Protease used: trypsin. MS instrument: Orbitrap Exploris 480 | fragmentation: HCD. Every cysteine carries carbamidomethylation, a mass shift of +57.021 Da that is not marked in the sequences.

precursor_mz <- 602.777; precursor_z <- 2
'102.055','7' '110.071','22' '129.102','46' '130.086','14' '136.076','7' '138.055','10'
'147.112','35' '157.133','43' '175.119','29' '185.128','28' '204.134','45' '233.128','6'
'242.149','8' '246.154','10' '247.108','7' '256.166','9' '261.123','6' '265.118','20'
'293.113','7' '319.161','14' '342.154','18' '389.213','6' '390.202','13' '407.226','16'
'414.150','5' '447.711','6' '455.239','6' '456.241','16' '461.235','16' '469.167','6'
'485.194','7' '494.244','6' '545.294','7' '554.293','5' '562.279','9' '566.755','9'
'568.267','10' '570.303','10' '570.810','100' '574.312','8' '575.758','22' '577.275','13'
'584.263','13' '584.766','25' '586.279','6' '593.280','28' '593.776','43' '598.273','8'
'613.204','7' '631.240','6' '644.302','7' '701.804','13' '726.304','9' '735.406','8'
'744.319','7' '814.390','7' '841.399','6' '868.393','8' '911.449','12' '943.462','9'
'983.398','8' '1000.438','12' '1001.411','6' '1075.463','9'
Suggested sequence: EYADKLAADGK with an aluminium ion in place of three protons (+23.958 Da); the site is not settled
Estimated probability: 0.90
Matched peaks:
'102.055','7'(a1) '110.071','22'(unassigned) '129.102','46'(y1-18) '130.086','14'(y1-17) '136.076','7'(Imm-Y) '138.055','10'(unassigned)
'147.112','35'(y1) '157.133','43'(unassigned) '175.119','29'(unassigned) '185.128','28'(unassigned) '204.134','45'(y2) '233.128','6'(unassigned)
'242.149','8'(unassigned) '246.154','10'(unassigned) '247.108','7'(unassigned) '256.166','9'(internal-LAA) '261.123','6'(unassigned) '265.118','20'(a2)
'293.113','7'(b2) '319.161','14'(y3) '342.154','18'(unassigned) '389.213','6'(unassigned) '390.202','13'(y4) '407.226','16'(unassigned)
'414.150','5'(unassigned) '447.711','6'(y9-18^2) '455.239','6'(unassigned) '456.241','16'(unassigned) '461.235','16'(y5) '469.167','6'(unassigned)
'485.194','7'(unassigned) '494.244','6'(unassigned) '545.294','7'(unassigned) '554.293','5'(unassigned) '562.279','9'(unassigned) '566.755','9'(unassigned)
'568.267','10'(unassigned) '570.303','10'(unassigned) '570.810','100'(unassigned) '574.312','8'(unassigned) '575.758','22'(unassigned) '577.275','13'(unassigned)
'584.263','13'(unassigned) '584.766','25'(unassigned) '586.279','6'(unassigned) '593.280','28'(unassigned) '593.776','43'(unassigned) '598.273','8'(unassigned)
'613.204','7'(unassigned) '631.240','6'(unassigned) '644.302','7'(unassigned) '701.804','13'(unassigned) '726.304','9'(b6-18) '735.406','8'(unassigned)
'744.319','7'(b6) '814.390','7'(unassigned) '841.399','6'(y8) '868.393','8'(unassigned) '911.449','12'(unassigned) '943.462','9'(unassigned)
'983.398','8'(b9-18) '1000.438','12'(unassigned) '1001.411','6'(b9) '1075.463','9'(unassigned)